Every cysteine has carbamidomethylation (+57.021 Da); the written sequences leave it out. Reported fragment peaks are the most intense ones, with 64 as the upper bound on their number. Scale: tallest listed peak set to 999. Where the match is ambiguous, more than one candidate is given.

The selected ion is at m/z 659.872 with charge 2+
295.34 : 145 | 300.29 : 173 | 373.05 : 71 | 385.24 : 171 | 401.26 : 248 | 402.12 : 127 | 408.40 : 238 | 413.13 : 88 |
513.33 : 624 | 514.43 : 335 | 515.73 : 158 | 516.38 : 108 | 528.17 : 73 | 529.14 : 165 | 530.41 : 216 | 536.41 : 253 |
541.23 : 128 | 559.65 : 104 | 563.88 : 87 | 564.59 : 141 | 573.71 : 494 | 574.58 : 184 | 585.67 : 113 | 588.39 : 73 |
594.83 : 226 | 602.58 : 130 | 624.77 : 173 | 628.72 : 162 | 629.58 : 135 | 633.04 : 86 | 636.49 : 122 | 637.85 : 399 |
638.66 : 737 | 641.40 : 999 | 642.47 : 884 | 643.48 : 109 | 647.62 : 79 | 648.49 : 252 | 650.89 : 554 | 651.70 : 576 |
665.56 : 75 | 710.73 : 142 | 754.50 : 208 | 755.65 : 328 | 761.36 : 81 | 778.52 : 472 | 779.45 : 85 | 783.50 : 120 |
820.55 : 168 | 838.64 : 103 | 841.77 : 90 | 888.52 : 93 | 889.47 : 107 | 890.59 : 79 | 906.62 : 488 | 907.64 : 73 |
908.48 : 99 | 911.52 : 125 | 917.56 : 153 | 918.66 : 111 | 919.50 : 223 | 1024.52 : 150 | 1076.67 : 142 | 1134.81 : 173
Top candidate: LADIQIEQLNR[Label:13C(6)], probability 99%
Modified residues: a heavy SILAC label on R11; Formula: C50[13C]6H97N17O19; Calculated monoisotopic mass: 1317.7348 Da; Explained intensity: 24%; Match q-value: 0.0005; From protein: Prefoldin subunit 1 (Pfdn1, Q9CWM4); Position in protein: 29-39; Organism: Mus musculus; Observed mass: 1317.729 Da
Interpreted peaks:
m/z 650.89: precursor-18^2
m/z 906.62: y7
m/z 778.52: y6
m/z 536.41: y4
m/z 648.49: y5-17
m/z 408.40: y3
m/z 300.29: b3
m/z 1134.81: y9
m/z 295.34: y2
m/z 911.52: b8
m/z 636.49: b6-18
m/z 783.50: b7
m/z 779.45: y6 isotope
m/z 647.62: y5-18
m/z 665.56: y5
m/z 907.64: y7 isotope

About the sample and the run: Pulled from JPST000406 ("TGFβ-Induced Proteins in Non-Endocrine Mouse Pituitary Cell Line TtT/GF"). Sample organism: Mus musculus. Sample details: strain: TtT/GF; material: cultured cells; silac mix: vehicle (light) and TGFβ (heavy); fraction: fraction 3. Digested with trypsin. MS/MS acquired on LTQ Orbitrap. The fragment scans are low resolution (about ±0.5 m/z).